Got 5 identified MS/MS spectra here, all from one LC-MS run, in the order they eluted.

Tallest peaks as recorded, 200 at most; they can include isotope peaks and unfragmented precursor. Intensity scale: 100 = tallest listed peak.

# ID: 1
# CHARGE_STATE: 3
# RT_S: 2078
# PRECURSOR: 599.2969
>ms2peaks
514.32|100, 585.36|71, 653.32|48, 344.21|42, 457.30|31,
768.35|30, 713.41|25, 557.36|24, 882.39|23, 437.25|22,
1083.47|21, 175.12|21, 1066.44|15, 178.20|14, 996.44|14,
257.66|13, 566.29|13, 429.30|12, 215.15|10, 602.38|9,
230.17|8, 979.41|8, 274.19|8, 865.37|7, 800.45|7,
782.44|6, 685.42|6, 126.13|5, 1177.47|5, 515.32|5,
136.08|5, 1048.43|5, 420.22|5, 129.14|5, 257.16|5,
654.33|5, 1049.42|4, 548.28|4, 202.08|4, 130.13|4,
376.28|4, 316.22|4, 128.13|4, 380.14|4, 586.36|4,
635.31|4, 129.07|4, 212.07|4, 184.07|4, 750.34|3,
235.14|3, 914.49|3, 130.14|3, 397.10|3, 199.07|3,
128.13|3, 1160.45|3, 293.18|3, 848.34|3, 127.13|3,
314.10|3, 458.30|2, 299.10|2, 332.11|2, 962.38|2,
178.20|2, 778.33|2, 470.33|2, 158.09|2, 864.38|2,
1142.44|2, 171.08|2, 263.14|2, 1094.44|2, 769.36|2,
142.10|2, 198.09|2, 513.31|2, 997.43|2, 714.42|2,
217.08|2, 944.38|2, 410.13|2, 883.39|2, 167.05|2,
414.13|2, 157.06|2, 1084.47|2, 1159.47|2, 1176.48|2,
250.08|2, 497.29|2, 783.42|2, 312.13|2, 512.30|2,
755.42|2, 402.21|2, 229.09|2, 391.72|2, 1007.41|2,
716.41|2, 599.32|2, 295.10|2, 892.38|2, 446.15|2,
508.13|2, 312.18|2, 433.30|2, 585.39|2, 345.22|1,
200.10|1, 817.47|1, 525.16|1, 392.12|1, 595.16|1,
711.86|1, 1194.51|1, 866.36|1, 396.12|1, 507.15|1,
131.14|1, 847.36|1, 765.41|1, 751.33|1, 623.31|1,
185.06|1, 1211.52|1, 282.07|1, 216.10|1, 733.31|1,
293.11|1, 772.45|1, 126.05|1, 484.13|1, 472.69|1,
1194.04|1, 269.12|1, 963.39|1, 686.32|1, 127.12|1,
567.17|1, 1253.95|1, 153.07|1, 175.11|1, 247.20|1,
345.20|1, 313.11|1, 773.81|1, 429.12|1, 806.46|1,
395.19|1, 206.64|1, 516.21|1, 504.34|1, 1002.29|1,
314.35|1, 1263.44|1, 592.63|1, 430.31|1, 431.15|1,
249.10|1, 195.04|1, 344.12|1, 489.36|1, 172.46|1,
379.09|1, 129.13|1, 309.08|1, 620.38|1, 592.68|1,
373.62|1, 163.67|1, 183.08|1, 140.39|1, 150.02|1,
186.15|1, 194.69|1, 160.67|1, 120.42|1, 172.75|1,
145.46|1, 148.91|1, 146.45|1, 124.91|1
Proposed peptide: (tmt)-NIGAQSNNDSEYVR
Probability: 99%
Alternative assignments: none close
Backbone bonds with an ion: 13 of 13 | Order taken from the database: none
Fragment annotation:
175.12 y1
274.19 y2
437.25 y3
566.29 y4
653.32 y5
768.35 y6
882.39 y7
996.44 y8
1083.47 y9
1211.52 y10
344.21 b1
457.30 b2
514.32 b3
585.36 b4
713.41 b5
800.45 b6
914.49 b7
158.09 y1-NH3
257.16 y2-NH3
420.22 y3-NH3
548.28 y4-H2O
635.31 y5-H2O
750.34 y6-H2O
751.33 y6-NH3
864.38 y7-H2O
865.37 y7-NH3
979.41 y8-NH3
1066.44 y9-NH3
1194.51 y10-NH3
497.29 b3-NH3
782.44 b6-H2O
783.42 b6-NH3
316.22 a1
429.30 a2
557.36 a4
685.42 a5
772.45 a6
129.07 internal GA
184.07 internal SN-H2O
198.09 internal QS-H2O
199.07 internal SE-H2O
200.10 internal AQ
202.08 internal SN
216.10 internal QS
217.08 internal SE
229.09 internal NN
235.14 internal YV-CO
263.14 internal YV
293.11 internal EY
314.10 internal DSE-H2O
332.11 internal DSE
344.12 internal NND
380.14 internal SEY
431.15 internal SNND
446.15 internal NDSE
136.08 Imm-Y
230.17 intact tag
126.13 reporter ion
127.12 reporter ion
127.13 reporter ion
128.13 reporter ion
128.13 reporter ion
129.13 reporter ion
129.14 reporter ion
130.13 reporter ion
130.14 reporter ion
131.14 reporter ion
345.22 b1 M+1
430.31 a2 M+1
458.30 b2 M+1
515.32 b3 M+1
586.36 b4 M+1
654.33 y5 M+1
714.42 b5 M+1
769.36 y6 M+1
866.36 y7-NH3 M+1
883.39 y7 M+1
997.43 y8 M+1
1084.47 y9 M+1

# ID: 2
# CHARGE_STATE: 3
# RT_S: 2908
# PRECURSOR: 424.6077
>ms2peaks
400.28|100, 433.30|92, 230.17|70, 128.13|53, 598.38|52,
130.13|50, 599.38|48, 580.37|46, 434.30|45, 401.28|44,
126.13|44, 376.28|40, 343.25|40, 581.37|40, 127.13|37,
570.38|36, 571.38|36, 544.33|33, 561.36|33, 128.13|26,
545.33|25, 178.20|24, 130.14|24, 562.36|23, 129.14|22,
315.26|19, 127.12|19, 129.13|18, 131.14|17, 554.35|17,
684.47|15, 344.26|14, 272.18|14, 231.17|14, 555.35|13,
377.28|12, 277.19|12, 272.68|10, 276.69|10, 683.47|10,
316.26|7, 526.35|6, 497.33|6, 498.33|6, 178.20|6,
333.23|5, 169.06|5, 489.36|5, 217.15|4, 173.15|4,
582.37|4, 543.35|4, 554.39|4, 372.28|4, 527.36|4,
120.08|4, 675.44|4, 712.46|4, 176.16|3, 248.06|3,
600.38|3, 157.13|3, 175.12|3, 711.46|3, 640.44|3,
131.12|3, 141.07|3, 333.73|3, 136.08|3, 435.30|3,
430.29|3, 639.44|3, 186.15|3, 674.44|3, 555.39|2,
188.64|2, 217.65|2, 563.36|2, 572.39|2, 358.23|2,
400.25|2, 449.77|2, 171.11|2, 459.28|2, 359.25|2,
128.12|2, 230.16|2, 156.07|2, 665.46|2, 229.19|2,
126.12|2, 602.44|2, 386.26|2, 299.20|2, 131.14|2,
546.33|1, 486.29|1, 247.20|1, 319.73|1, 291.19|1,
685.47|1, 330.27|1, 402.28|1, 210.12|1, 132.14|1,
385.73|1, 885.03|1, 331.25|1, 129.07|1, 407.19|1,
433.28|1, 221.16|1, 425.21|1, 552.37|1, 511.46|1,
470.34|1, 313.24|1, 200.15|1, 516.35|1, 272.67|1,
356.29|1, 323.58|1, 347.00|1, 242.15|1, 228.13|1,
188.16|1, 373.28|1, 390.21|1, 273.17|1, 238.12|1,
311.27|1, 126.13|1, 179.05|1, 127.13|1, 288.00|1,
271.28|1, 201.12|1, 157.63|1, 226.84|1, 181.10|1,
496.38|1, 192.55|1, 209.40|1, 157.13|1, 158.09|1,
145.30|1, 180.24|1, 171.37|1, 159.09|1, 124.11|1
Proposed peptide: (tmt)-LGPTLQGK(tmt)
Probability: 99%
Alternative assignments: none close
Backbone bonds with an ion: 7 of 7 | Order taken from the database: none
Fragment annotation:
376.28 y1
188.64 y1++
433.30 y2
217.15 y2++
561.36 y3
674.44 y4
343.25 b1
400.28 b2
497.33 b3
598.38 b4
711.46 b5
359.25 y1-NH3
543.35 y3-H2O
544.33 y3-NH3
272.67 y3-NH3++
580.37 b4-H2O
315.26 a1
372.28 a2
570.38 a4
683.47 a5
242.15 internal LQ
230.17 intact tag
126.12 reporter ion
126.13 reporter ion
126.13 reporter ion
127.12 reporter ion
127.13 reporter ion
127.13 reporter ion
128.12 reporter ion
128.13 reporter ion
128.13 reporter ion
129.13 reporter ion
129.14 reporter ion
130.13 reporter ion
130.14 reporter ion
131.14 reporter ion
131.14 reporter ion
132.14 reporter ion M+1
217.65 y2++ M+1
231.17 intact tag M+1
316.26 a1 M+1
344.26 b1 M+1
373.28 a2 M+1
377.28 y1 M+1
401.28 b2 M+1
402.28 b2 M+2
434.30 y2 M+1
435.30 y2 M+2
545.33 y3-NH3 M+1
546.33 y3-NH3 M+2
562.36 y3 M+1
563.36 y3 M+2

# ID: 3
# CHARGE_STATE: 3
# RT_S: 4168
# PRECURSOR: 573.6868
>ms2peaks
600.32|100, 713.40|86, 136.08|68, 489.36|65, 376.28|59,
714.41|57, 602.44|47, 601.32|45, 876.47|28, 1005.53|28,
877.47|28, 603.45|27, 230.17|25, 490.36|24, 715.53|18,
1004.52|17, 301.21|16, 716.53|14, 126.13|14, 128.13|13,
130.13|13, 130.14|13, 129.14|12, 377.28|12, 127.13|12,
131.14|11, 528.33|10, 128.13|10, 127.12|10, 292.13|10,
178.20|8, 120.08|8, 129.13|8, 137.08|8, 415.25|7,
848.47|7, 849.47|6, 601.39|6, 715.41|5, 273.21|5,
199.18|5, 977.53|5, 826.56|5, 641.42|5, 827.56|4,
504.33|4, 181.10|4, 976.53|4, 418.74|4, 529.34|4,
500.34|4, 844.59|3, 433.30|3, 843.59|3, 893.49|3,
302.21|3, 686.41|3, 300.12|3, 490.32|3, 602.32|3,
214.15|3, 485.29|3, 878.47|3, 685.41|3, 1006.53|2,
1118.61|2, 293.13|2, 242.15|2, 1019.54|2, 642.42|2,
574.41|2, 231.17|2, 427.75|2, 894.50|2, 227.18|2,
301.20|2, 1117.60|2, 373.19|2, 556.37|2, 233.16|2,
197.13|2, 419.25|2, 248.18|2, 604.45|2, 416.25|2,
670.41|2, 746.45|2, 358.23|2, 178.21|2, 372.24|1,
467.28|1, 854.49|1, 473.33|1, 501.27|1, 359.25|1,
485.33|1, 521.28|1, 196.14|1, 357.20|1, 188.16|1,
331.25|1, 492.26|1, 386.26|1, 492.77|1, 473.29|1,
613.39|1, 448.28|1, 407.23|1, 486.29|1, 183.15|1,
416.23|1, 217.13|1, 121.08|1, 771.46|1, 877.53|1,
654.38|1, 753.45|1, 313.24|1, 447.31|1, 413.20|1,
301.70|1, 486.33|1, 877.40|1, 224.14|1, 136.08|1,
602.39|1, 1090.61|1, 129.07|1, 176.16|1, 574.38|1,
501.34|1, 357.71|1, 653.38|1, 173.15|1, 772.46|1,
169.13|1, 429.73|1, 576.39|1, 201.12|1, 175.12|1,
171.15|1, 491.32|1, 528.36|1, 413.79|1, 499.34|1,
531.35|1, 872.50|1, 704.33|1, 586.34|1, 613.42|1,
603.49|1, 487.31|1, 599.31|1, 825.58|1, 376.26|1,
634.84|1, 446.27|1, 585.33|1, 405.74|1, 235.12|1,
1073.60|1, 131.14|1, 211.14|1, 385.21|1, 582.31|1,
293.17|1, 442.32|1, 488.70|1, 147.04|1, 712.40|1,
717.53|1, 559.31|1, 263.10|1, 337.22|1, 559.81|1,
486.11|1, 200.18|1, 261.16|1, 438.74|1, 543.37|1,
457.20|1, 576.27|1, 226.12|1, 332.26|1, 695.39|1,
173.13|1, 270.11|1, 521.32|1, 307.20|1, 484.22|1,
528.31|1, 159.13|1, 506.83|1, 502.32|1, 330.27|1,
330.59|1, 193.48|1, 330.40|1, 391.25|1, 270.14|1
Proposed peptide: (tmt)-APSDLYQIILK(tmt)
Probability: 99%
Alternative assignments: none close
Backbone bonds with an ion: 9 of 10 | Order taken from the database: P2-S3
Fragment annotation:
376.28 y1
489.36 y2
602.44 y3
715.53 y4
843.59 y5
301.21 b1
485.29 b3
600.32 b4
713.40 b5
876.47 b6
1004.52 b7
1117.60 b8
359.25 y1-NH3
826.56 y5-NH3
467.28 b3-H2O
582.31 b4-H2O
695.39 b5-H2O
273.21 a1
685.41 a5
848.47 a6
976.53 a7
199.18 internal II-CO
214.15 internal QI-CO
227.18 internal II
242.15 internal QI
292.13 internal YQ
300.12 internal PSD
413.20 internal PSDL
576.27 internal PSDLY
704.33 internal PSDLYQ
136.08 Imm-Y
230.17 intact tag
126.13 reporter ion
127.12 reporter ion
127.13 reporter ion
128.13 reporter ion
128.13 reporter ion
129.13 reporter ion
129.14 reporter ion
130.13 reporter ion
130.14 reporter ion
131.14 reporter ion
131.14 reporter ion
137.08 Imm-Y M+1
200.18 internal II-CO M+1
231.17 intact tag M+1
293.13 internal YQ M+1
302.21 b1 M+1
377.28 y1 M+1
486.29 b3 M+1
490.36 y2 M+1
601.32 b4 M+1
602.32 b4 M+2
603.45 y3 M+1
604.45 y3 M+2
714.41 b5 M+1
715.41 b5 M+2
716.53 y4 M+1
717.53 y4 M+2
827.56 y5-NH3 M+1
844.59 y5 M+1
849.47 a6 M+1
877.47 b6 M+1
878.47 b6 M+2
1118.61 b8 M+1
Another precursor seems to contribute: (tmt)-AALAGGTTM(ox)IIDFAIPQK(tmt) [z=4] - b2 372.24, b3 485.33, y2 504.33, b4 556.37, y3 601.39, b5 613.39, b6 670.41, b7 771.46, b8 872.50, b9 1019.54

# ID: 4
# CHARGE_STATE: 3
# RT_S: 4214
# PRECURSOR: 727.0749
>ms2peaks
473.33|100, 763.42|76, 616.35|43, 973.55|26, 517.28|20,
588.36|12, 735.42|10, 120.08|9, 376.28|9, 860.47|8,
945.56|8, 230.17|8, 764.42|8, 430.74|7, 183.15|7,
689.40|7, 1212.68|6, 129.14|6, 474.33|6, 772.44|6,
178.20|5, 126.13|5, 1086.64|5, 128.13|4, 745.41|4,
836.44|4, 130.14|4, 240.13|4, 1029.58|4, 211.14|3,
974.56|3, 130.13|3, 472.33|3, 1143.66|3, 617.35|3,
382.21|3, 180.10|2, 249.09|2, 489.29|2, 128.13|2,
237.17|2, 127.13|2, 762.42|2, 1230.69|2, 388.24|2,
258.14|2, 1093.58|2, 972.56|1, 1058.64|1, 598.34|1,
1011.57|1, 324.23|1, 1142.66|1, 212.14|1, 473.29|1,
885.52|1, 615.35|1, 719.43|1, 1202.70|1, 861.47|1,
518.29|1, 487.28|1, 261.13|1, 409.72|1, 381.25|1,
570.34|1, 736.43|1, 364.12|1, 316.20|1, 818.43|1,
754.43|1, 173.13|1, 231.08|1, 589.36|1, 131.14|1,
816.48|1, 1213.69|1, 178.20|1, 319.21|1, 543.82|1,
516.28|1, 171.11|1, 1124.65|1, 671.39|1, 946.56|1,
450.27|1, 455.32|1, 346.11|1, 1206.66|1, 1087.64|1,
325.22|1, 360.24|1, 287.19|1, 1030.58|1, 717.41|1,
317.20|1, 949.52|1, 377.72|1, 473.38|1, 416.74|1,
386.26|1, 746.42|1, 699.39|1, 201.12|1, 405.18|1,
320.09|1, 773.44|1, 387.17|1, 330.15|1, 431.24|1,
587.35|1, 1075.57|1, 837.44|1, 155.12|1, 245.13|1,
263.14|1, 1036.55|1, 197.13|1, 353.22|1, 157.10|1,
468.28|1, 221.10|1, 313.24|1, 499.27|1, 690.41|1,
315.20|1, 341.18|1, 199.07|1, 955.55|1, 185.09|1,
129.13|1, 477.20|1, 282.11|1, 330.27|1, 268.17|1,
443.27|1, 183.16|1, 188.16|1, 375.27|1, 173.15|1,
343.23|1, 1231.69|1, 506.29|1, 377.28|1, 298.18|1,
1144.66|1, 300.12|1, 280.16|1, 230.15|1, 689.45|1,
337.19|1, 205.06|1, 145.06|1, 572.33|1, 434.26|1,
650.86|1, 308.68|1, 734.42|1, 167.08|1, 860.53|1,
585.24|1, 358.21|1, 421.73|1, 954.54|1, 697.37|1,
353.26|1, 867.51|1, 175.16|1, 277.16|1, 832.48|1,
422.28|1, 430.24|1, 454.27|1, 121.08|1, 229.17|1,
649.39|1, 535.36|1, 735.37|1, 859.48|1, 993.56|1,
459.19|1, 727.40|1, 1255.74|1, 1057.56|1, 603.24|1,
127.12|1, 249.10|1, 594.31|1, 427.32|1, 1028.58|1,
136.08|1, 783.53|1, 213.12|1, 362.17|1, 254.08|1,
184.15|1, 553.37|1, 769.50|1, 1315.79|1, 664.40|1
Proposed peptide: (tmt)-GTEVFPILGSLM(ox)TDPK(tmt)
Probability: 99%
Alternative assignments: none close
Backbone bonds with an ion: 15 of 15 | Order taken from the database: none
Fragment annotation:
376.28 y1
473.33 y2
237.17 y2++
588.36 y3
689.40 y4
836.44 y5
949.52 y6
1036.55 y7
1093.58 y8
1206.66 y9
287.19 b1
388.24 b2
517.28 b3
616.35 b4
763.42 b5
860.47 b6
973.55 b7
1086.64 b8
1143.66 b9
1230.69 b10
455.32 y2-H2O
570.34 y3-H2O
671.39 y4-H2O
772.44 y5-CH4SO
818.43 y5-H2O
409.72 y5-H2O++
885.52 y6-CH4SO
972.56 y7-CH4SO
1029.58 y8-CH4SO
1075.57 y8-H2O
1142.66 y9-CH4SO
1255.74 y10-CH4SO
499.27 b3-H2O
598.34 b4-H2O
745.41 b5-H2O
955.55 b7-H2O
1212.68 b10-H2O
360.24 a2
489.29 a3
735.42 a5
832.48 a6
945.56 a7
1058.64 a8
1202.70 a10
145.06 internal GS
171.11 internal LG
173.13 internal SL-CO
183.15 internal PI-CO
201.12 internal SL
211.14 internal PI
221.10 internal M(ox)T-CO
231.08 internal M(ox)T-H2O
240.13 internal LGS-H2O
245.13 internal FP
249.09 internal M(ox)T
258.14 internal LGS
261.13 internal LM(ox)
324.23 internal PIL
346.11 internal M(ox)TD-H2O
358.21 internal FPI
362.17 internal LM(ox)T
364.12 internal M(ox)TD
381.25 internal PILG
405.18 internal GSLM(ox)
468.28 internal PILGS
477.20 internal LM(ox)TD
120.08 Imm-F
230.17 intact tag
126.13 reporter ion
127.12 reporter ion
127.13 reporter ion
128.13 reporter ion
128.13 reporter ion
129.13 reporter ion
129.14 reporter ion
130.13 reporter ion
130.14 reporter ion
131.14 reporter ion
121.08 Imm-F M+1
184.15 internal PI-CO M+1
377.28 y1 M+1
474.33 y2 M+1
518.29 b3 M+1
589.36 y3 M+1
617.35 b4 M+1
690.41 y4 M+1
736.43 a5 M+1
746.42 b5-H2O M+1
764.42 b5 M+1
773.44 y5-CH4SO M+1
837.44 y5 M+1
861.47 b6 M+1
946.56 a7 M+1
974.56 b7 M+1
1030.58 y8-CH4SO M+1
1087.64 b8 M+1
1144.66 b9 M+1
1213.69 b10-H2O M+1
1231.69 b10 M+1

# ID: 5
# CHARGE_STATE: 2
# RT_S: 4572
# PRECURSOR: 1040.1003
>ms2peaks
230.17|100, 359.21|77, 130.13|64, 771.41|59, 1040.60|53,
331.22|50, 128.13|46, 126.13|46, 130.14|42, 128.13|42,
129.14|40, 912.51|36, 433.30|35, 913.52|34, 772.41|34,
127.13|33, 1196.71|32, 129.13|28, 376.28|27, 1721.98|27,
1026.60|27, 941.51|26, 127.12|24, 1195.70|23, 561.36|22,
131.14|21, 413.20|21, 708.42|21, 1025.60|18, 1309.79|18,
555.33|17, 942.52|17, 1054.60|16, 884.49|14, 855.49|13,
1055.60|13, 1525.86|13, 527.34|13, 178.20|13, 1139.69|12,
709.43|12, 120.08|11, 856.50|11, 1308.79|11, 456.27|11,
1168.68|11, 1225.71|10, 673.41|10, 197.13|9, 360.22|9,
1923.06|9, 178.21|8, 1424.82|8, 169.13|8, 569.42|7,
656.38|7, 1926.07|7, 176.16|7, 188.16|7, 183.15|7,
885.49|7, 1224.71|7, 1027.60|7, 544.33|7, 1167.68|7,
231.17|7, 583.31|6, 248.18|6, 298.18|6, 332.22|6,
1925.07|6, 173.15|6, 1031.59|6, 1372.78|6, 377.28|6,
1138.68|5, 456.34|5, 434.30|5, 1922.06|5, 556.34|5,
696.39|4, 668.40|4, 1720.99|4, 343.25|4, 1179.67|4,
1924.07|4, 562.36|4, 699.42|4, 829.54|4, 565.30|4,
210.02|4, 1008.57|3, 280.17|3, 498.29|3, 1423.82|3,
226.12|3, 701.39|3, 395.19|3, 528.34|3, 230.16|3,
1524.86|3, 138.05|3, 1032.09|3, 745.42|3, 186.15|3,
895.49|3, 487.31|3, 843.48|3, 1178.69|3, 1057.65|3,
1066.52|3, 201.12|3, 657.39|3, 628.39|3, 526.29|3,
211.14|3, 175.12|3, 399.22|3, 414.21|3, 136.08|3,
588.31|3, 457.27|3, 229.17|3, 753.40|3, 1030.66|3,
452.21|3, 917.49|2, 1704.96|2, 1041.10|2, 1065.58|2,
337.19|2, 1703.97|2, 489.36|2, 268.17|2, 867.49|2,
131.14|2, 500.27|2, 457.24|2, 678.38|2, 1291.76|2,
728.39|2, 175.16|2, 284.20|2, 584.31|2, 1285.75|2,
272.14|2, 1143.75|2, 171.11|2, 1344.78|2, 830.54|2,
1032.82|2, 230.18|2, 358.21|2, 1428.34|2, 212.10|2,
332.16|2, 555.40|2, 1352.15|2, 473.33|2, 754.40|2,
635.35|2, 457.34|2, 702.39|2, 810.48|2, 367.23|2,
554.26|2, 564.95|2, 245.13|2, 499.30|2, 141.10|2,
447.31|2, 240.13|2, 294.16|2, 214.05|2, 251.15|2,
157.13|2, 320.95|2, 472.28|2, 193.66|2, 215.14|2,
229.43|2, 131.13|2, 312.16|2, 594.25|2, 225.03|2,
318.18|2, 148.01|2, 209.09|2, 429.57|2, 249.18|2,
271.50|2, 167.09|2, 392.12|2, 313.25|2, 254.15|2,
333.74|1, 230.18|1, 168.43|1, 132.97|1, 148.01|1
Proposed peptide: (tmt)-EPVTDIGLLGFFQGK(tmt)
Probability: 99%
Alternative assignments: none close
Backbone bonds with an ion: 14 of 14 | Order taken from the database: none
Fragment annotation:
376.28 y1
433.30 y2
561.36 y3
708.42 y4
855.49 y5
912.51 y6
1025.60 y7
1138.68 y8
1195.70 y9
1308.79 y10
1423.82 y11
1524.86 y12
1720.99 y14
359.21 b1
456.27 b2
555.33 b3
656.38 b4
771.41 b5
884.49 b6
941.51 b7
1054.60 b8
1167.68 b9
1224.71 b10
544.33 y3-NH3
895.49 y6-NH3
1008.57 y7-NH3
1291.76 y10-NH3
1703.97 y14-NH3
753.40 b5-H2O
331.22 a1
527.34 a3
628.39 a4
856.50 a6
913.52 a7
1026.60 a8
1139.69 a9
1196.71 a10
1031.59 p-NH3++
169.13 internal PV-CO
171.11 internal IG
197.13 internal PV
201.12 internal VT
280.17 internal PVT-H2O
284.20 internal IGL
298.18 internal PVT
318.18 internal LGF
399.22 internal DIGL
413.20 internal PVTD
526.29 internal PVTDI
583.31 internal PVTDIG
120.08 Imm-F
230.17 intact tag
126.13 reporter ion
127.12 reporter ion
127.13 reporter ion
128.13 reporter ion
128.13 reporter ion
129.13 reporter ion
129.14 reporter ion
130.13 reporter ion
130.14 reporter ion
131.13 reporter ion
131.14 reporter ion
131.14 reporter ion
231.17 intact tag M+1
332.22 a1 M+1
360.22 b1 M+1
377.28 y1 M+1
414.21 internal PVTD M+1
434.30 y2 M+1
457.27 b2 M+1
528.34 a3 M+1
556.34 b3 M+1
562.36 y3 M+1
584.31 internal PVTDIG M+1
657.39 b4 M+1
709.43 y4 M+1
772.41 b5 M+1
885.49 b6 M+1
942.52 b7 M+1
1027.60 a8 M+1
1032.09 p-NH3++ M+1
1055.60 b8 M+1
1225.71 b10 M+1
1309.79 y10 M+1
1704.96 y14-NH3 M+1

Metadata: The sample analysed here came from Mus musculus. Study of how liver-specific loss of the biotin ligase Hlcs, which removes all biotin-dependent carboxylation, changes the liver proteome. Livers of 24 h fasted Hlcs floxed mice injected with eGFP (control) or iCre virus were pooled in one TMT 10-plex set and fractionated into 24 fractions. The proteins had been digested by trypsin. MS instrument: Orbitrap Fusion Lumos | fragmentation: HCD.